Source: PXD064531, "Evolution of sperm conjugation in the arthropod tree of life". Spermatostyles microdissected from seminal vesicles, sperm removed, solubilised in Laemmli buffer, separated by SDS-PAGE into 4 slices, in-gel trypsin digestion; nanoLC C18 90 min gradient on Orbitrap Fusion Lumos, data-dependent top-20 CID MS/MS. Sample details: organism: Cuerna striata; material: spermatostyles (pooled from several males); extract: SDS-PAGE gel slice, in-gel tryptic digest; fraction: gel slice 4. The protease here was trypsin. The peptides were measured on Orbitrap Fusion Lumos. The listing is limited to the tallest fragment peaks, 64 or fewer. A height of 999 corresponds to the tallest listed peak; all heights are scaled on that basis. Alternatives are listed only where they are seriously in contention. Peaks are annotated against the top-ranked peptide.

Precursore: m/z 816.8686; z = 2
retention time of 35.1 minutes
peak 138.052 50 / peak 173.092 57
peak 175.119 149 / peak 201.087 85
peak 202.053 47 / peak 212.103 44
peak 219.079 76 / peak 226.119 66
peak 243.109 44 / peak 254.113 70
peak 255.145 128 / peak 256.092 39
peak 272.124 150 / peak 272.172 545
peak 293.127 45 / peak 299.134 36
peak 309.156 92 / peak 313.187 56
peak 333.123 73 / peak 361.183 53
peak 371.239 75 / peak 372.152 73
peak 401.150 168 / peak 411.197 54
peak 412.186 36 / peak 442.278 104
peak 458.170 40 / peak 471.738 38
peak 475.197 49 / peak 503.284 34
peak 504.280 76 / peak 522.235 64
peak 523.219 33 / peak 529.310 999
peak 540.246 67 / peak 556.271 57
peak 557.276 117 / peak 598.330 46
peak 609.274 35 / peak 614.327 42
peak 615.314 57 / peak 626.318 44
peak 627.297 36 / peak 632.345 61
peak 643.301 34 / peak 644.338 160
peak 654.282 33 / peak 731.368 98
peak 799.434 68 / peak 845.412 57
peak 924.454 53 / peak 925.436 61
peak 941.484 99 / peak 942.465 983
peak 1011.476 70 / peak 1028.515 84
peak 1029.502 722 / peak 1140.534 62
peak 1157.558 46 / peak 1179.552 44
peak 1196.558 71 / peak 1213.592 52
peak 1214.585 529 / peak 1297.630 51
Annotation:
529.310 → y(5)
942.465 → y(9)
1029.502 → y(10)
272.172 → y(2)
1214.585 → y(12)
401.150 → b(4)-H2O
644.338 → y(6)
272.124 → b(3)
175.119 → y(1)
255.145 → y(2)-NH3
442.278 → y(4)
731.368 → y(7)
201.087 → b(2)
219.079 → internal AM(ox)
371.239 → y(3)
333.123 → internal M(ox)GQ
1196.558 → y(12)-H2O
1011.476 → y(10)-H2O
254.113 → b(3)-H2O
1140.534 → y(11)-NH3
925.436 → y(9)-NH3
173.092 → a(2)
845.412 → y(8)
924.454 → y(9)-H2O
1157.558 → y(11)
212.103 → internal PN
458.170 → b(5)-H2O
471.738 → y(9)^2+
412.186 → b(5)-CH4SO
299.134 → internal SPN
Top candidate: EAAM(ox)GQSPNSN(deam)SAVPR
Match confidence: very strong
Share of listed intensity explained: 75%; Bond coverage: 14 of 15; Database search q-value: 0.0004; Neutral mass: 1631.723 Da; Order not shown by the fragments: E1-A2